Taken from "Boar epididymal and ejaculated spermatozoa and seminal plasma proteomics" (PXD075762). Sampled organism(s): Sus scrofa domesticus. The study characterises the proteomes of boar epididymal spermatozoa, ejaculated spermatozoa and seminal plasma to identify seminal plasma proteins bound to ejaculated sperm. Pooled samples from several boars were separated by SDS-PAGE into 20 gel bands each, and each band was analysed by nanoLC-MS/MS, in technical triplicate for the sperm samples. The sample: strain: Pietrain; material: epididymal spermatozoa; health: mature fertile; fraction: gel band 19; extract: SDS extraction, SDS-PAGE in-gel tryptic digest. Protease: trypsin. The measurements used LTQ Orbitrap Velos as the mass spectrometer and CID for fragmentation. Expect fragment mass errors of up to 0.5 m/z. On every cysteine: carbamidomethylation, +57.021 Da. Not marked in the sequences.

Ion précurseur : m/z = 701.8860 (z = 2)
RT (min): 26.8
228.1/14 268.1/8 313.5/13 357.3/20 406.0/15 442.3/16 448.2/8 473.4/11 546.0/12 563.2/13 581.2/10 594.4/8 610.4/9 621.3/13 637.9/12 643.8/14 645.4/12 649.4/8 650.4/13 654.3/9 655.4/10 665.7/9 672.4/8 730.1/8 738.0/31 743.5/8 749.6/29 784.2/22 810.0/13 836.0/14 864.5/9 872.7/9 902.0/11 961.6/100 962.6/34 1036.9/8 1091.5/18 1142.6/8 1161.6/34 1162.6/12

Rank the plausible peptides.
LKAEPDKVEAFR
Conf.: 0.99
Other possibilities: none found

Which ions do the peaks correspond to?
961.6 [y_8] | 1161.6 [y_10] | 962.6 [y_8 isotope] | 749.6 [y_6] | 442.3 [b_4] | 621.3 [y_5] | 1162.6 [y_10 isotope] | 645.4 [y_11(2+)] | 546.0 [y_9(2+)] | 864.5 [y_7] | 654.3 [b_6]

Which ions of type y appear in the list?
y5, y6, y7, y8, y9, y10 and y11.

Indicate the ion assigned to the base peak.
You are looking at y_8 at m/z 961.6, which corresponds to the last 8 residues (PDKVEAFR), charge 1+.

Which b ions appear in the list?
b4 and b6.